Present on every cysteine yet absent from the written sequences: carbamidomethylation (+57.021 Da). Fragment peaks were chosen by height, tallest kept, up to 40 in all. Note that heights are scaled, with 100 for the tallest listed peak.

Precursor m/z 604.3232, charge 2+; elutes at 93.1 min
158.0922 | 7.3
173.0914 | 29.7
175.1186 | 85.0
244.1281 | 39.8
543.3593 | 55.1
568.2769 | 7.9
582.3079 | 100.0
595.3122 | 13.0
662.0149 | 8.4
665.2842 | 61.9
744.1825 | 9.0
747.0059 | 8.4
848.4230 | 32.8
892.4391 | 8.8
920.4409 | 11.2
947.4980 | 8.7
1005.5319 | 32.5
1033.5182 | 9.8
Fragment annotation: y1 = 175.1186, b8 = 665.2842, y5 = 543.3593, b3 = 244.1281, y9-NH3 = 848.4230, a12 = 1005.5319, b2 = 173.0914, prec-H2O^2 = 595.3122, b11 = 920.4409, b12 = 1033.5182, y1-NH3 = 158.0922
Candidate: TAAVGAGDIAALR plus a sodium ion in place of a proton (+21.982 Da), site not determined
Match confidence: 0.40
Measured neutral mass: 1206.632 Da

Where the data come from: The sample: organism: Synechococcus sp; material: cells; medium: Aquil synthetic seawater. For digestion, trypsin was used. Data were collected on Q Exactive.